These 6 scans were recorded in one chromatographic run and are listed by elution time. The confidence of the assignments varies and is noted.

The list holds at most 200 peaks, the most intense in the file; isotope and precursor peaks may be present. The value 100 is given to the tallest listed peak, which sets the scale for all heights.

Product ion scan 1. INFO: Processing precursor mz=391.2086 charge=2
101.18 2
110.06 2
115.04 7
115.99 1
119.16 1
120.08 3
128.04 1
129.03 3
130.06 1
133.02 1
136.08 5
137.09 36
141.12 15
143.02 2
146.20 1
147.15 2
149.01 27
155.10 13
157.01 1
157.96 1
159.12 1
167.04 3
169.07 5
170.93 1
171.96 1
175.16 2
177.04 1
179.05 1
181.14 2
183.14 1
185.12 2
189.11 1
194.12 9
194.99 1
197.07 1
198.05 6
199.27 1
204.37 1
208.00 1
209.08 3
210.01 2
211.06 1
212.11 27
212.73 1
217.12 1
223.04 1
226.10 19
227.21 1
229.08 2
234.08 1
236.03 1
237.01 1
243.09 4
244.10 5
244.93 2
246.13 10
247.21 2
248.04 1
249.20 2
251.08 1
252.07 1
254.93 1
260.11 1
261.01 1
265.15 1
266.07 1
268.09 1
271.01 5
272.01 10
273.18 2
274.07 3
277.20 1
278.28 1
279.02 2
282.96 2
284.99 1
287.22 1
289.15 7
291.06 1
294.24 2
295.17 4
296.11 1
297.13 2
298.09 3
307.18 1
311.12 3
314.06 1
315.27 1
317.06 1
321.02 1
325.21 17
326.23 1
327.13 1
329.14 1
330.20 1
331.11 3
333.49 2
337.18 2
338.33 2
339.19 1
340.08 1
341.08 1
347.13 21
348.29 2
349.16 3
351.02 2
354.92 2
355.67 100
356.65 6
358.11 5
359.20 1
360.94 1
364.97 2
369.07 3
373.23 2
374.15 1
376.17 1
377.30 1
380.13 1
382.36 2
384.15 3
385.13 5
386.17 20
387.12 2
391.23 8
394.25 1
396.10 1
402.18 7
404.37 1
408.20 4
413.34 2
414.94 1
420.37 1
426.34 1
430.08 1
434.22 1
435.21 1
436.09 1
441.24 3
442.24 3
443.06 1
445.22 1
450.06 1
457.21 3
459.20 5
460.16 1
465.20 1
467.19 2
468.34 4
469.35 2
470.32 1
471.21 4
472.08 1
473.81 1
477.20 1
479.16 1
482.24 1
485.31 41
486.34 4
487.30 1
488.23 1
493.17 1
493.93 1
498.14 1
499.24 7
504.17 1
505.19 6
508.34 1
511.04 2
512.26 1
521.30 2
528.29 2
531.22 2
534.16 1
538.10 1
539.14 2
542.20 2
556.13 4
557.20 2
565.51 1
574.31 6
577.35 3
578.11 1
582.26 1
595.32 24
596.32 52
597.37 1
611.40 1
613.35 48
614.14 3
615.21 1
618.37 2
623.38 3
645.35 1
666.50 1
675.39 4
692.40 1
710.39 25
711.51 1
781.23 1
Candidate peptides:
- APQC[+57.0215]LGK[+8.0142] | 99%
Monoisotopic mass: 780.4044 Da
Matched intensity: 49%
Observed mass: 780.403 Da
Assignments:
355.67	y6^2
596.32	y5-NH3
613.35	y5
485.31	y4
137.09	y1-H2O
212.11	y2
710.39	y6
595.32	y5-H2O
325.21	y3
141.12	a2
155.10	y1
194.12	y2-H2O
169.07	b2
486.34	y4 13C
457.21	b4
597.37	y5-NH3 13C
711.51	y6 13C

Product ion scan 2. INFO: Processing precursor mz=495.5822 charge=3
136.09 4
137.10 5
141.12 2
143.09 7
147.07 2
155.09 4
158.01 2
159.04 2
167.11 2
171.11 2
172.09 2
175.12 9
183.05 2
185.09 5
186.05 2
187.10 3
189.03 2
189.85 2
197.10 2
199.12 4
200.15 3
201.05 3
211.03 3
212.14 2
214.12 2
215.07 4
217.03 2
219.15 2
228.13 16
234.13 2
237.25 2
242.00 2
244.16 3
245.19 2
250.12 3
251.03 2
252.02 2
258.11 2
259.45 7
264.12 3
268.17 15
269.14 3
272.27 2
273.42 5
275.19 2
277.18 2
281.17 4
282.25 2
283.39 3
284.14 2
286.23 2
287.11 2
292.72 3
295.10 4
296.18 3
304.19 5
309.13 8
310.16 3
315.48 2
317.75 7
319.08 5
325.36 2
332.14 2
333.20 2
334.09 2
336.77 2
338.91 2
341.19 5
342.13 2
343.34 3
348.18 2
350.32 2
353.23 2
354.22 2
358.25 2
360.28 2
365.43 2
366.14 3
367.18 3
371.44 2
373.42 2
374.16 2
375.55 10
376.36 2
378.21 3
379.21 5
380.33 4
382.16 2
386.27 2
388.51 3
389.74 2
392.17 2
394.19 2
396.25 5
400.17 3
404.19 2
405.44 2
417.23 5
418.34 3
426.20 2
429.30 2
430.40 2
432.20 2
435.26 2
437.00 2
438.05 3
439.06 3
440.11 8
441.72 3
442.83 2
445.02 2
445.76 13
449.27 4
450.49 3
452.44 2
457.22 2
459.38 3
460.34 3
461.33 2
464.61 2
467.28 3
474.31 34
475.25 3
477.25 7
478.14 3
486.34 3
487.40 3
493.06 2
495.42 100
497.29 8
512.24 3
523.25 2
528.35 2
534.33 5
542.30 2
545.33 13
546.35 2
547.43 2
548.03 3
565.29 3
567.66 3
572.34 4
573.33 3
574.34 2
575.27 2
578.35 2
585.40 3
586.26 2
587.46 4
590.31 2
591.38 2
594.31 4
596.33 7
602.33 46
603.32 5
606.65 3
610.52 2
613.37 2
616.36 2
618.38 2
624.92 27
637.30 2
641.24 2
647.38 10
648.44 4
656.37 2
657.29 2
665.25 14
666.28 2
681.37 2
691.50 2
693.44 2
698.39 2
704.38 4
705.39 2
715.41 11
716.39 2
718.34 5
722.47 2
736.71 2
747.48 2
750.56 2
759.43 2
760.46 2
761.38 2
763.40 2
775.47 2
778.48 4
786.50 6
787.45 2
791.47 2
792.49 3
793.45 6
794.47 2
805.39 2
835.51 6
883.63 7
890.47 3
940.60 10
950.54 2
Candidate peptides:
- M[+57.0215]GPAMGPALGAGIER | 30%
- [+57.0215]-MGPAMGPALGAGIER | 30%
- MGPAM[+57.0215]GPALGAGIER | 15%
- something else | 25%
The doubt is over which residue is modified.
Observed mass: 1483.725 Da
Assignments for the leading candidate:
602.33	y6 or b6
474.31	y4
228.13	b2-H2O
545.33	y5 or b5
715.41	y7
940.60	y10 or b10
175.12	y1
883.63	y9
786.50	y8
304.19	y2
417.23	y3
396.25	b4-H2O
475.25	y4 13C
716.39	y7 13C
787.45	y8 13C

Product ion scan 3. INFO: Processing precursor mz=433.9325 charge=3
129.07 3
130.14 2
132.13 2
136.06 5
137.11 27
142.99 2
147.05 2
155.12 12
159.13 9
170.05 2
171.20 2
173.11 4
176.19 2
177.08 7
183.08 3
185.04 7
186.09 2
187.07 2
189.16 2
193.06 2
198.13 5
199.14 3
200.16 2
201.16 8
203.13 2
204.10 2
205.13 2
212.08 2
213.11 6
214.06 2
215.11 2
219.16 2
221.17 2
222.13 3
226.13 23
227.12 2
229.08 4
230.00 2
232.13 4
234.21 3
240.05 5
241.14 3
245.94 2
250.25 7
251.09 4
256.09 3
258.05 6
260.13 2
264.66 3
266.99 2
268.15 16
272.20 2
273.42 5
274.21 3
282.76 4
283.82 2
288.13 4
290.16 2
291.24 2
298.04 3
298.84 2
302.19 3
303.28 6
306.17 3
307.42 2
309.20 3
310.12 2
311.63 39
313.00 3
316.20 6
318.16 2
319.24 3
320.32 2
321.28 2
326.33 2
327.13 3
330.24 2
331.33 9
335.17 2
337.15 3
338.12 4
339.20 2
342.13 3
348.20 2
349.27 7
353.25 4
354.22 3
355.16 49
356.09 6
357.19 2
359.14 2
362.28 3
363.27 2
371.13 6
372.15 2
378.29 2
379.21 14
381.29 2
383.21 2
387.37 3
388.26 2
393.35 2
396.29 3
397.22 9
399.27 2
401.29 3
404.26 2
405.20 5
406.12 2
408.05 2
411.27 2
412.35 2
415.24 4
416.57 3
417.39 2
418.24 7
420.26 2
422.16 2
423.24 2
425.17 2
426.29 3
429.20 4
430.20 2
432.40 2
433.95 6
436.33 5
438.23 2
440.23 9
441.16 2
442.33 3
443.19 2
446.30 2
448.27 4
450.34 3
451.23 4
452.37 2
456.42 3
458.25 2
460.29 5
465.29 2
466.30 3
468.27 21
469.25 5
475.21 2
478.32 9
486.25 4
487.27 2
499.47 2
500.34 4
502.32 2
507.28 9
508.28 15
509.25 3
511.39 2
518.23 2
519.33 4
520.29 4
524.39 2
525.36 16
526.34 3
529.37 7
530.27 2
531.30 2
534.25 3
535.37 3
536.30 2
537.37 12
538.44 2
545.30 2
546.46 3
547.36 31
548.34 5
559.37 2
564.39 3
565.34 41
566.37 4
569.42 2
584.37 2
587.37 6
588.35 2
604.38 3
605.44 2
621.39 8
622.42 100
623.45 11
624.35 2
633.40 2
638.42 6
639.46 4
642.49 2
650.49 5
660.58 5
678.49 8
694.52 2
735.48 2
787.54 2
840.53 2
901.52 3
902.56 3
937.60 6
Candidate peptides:
- K[+8.0142]LVESLPQEIK[+8.0142] | 99%
Monoisotopic mass: 1298.7781 Da
Matched intensity: 36%
Observed mass: 1298.776 Da
Assignments:
622.42	y5
565.34	b5
311.63	y5^2
547.36	b5-H2O
137.11	y1-H2O
525.36	y4
268.15	y2
379.21	y3-H2O or b7-H2O^2
155.12	y1
537.37	a5
623.45	y5 13C
397.22	y3
507.28	y4-H2O
478.32	b4
678.49	b6
349.27	b3
566.37	b5 13C
526.34	y4 13C
735.48	y6

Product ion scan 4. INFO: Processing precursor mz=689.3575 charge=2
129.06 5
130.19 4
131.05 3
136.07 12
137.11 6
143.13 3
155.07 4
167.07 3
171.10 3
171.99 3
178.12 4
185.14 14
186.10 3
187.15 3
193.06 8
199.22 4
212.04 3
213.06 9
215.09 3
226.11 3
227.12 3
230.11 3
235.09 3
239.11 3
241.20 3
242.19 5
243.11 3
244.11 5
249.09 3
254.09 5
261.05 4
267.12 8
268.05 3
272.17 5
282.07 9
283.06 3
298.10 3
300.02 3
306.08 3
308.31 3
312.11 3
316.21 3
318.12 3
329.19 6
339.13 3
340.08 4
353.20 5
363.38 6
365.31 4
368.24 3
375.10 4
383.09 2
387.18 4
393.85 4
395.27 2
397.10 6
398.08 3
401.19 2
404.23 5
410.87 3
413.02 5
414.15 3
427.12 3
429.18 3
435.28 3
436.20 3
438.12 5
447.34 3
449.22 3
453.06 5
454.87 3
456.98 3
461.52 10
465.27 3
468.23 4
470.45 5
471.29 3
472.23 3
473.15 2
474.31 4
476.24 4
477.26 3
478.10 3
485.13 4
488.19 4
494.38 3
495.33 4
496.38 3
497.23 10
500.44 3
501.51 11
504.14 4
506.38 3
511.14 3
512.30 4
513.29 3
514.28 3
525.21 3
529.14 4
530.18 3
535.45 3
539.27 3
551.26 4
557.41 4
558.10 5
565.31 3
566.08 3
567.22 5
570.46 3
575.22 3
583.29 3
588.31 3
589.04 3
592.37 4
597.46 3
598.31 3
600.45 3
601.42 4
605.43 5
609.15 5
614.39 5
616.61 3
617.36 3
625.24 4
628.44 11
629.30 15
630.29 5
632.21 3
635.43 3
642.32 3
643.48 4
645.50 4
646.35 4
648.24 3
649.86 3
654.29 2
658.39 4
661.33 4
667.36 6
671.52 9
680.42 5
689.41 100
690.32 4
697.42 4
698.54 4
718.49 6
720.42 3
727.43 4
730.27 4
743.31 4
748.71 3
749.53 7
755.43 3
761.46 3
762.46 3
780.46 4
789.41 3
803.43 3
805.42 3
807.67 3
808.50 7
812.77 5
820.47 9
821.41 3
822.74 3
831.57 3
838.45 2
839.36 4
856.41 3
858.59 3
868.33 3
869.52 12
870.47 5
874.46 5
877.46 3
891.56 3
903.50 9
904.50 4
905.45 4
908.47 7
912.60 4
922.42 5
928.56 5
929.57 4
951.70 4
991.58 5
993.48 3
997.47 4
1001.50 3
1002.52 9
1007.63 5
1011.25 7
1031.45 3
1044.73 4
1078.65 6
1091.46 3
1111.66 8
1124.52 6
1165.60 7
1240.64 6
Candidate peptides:
- HEC[+57.0215]MAPLTALVK[+8.0142] | 99%
Monoisotopic mass: 1376.7036 Da
Matched intensity: 11%
Observed mass: 1376.700 Da
Assignments:
629.30	b5
820.47	y8
267.12	b2
1111.66	y10
749.53	y7
1124.52	b10
1240.64	y11
254.09	y2
558.10	b4
680.42	precursor-H2O^2
630.29	b5 13C
922.42	b8-H2O
839.36	b7
155.07	y1
951.70	y9
427.12	b3
993.48	b9-H2O
249.09	b2-H2O
239.11	a2

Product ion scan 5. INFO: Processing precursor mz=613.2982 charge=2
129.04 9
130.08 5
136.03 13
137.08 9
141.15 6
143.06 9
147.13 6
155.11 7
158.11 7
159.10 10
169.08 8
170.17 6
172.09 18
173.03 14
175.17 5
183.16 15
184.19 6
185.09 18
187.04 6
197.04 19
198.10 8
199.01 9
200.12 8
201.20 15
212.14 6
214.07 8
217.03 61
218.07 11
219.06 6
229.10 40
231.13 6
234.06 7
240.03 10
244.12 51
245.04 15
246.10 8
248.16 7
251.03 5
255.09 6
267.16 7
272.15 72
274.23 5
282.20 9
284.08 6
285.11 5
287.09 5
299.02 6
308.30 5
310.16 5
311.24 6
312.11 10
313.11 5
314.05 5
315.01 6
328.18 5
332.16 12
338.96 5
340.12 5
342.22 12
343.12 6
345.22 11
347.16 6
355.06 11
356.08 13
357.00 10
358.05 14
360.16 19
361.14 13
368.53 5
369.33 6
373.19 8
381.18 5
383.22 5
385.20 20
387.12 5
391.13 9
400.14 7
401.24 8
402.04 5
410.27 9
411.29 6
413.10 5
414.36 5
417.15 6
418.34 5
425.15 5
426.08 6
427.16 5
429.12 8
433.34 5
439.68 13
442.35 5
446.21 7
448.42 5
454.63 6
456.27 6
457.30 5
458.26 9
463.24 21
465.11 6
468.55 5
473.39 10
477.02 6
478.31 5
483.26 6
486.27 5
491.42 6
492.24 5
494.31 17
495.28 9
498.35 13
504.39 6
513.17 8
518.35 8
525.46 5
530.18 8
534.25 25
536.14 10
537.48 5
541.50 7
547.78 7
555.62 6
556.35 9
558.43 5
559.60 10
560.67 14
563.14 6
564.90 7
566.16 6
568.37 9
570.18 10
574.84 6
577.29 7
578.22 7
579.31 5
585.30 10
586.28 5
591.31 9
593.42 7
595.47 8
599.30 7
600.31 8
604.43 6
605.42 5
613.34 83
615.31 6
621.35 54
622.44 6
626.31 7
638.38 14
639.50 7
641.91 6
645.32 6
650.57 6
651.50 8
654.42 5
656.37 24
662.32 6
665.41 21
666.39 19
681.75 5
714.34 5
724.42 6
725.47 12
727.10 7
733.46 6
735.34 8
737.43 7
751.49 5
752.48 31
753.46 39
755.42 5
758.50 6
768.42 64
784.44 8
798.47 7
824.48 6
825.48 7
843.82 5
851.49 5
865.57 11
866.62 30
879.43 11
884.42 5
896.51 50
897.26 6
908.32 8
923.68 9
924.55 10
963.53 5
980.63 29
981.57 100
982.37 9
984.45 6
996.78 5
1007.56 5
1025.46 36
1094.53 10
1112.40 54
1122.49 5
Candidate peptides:
- ISEQFSAMFR[+10.0083] | 99%
Monoisotopic mass: 1224.5837 Da
Matched intensity: 18%
Observed mass: 1224.582 Da
Assignments:
768.42	y6
1112.40	y9
621.35	y5
896.51	y7
1025.46	y8
534.25	y4
463.24	y3
185.09	y1
201.20	b2
183.16	b2-H2O
332.16	y2
879.43	y7-NH3
1094.53	y9-H2O
312.11	b3-H2O
458.26	b4
446.21	y3-NH3
622.44	y5 13C

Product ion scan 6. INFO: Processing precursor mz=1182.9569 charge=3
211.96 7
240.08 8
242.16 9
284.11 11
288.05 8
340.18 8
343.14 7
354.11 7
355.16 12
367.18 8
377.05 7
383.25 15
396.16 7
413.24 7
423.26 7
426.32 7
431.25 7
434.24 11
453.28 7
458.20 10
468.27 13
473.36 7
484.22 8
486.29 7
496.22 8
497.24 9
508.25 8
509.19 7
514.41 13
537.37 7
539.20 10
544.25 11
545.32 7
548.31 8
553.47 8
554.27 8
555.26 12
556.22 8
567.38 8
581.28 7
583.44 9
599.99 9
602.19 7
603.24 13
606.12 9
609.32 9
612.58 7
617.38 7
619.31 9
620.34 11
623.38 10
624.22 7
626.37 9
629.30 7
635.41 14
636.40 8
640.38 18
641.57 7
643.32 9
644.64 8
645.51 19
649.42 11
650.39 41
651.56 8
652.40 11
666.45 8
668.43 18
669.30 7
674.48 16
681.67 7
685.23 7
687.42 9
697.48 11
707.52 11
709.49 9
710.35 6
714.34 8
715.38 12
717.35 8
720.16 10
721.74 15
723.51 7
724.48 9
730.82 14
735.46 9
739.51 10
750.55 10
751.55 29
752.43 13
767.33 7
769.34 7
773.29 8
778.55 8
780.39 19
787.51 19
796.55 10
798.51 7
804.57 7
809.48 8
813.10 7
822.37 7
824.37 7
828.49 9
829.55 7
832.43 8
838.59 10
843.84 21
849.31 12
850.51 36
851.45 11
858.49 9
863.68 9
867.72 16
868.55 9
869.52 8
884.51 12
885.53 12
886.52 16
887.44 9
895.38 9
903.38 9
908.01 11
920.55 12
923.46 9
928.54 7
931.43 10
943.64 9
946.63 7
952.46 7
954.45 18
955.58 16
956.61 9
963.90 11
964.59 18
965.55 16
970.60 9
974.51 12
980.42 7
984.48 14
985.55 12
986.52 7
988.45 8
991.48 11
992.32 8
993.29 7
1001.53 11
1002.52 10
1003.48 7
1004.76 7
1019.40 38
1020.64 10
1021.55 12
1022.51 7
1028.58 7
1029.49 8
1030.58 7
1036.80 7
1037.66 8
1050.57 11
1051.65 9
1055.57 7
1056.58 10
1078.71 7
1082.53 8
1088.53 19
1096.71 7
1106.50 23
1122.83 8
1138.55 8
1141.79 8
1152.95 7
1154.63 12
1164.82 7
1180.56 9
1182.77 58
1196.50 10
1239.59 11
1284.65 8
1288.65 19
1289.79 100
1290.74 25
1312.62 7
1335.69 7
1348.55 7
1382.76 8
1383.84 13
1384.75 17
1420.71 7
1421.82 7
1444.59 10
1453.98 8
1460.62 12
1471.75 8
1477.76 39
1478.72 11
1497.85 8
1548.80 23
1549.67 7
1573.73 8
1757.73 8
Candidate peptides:
- ASFANEDGQVSPGSLLLAGAIAGMPAASLVTPADVIK[+8.0142] | 90%
Monoisotopic mass: 3545.8531 Da
Matched intensity: 26%
Observed mass: 3545.849 Da
Assignments:
1289.79	y13
650.39	y6
1477.76	y15
1019.40	b10
850.51	y8
751.55	y7
1290.74	y13 13C
1106.50	b11
1548.80	y16
645.51	y13^2
752.43	y7 13C
603.24	b6-NH3
1460.62	b15
851.45	y8 13C
908.01	b19^2
1478.72	y15 13C
1050.57	y10
620.34	b6
739.51	y15^2
943.64	b20^2
1051.65	y10 13C
903.38	b9-NH3
1573.73	b16
553.47	y5
717.35	b7-H2O
651.56	y6 13C
1497.85	b32^2
367.18	y3
1421.82	y14 13C
1549.67	y16 13C
1420.71	y14

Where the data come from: The sample derives from Homo sapiens. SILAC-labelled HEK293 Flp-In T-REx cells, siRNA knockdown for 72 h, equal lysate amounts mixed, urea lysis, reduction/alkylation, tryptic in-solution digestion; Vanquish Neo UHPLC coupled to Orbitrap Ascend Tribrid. The sample: strain: HEK293 Flp-In T-REx; material: whole cell lysate; medium: SILAC DMEM high glucose with 10% dialyzed FBS; time: 72 h after siRNA transfection; silac mix: TRABD siRNA versus non-targeting siRNA. Digested with trypsin. The spectra come from Orbitrap Ascend, and fragmentation was by HCD. Low-resolution MS/MS; allow 0.5 m/z on fragment masses.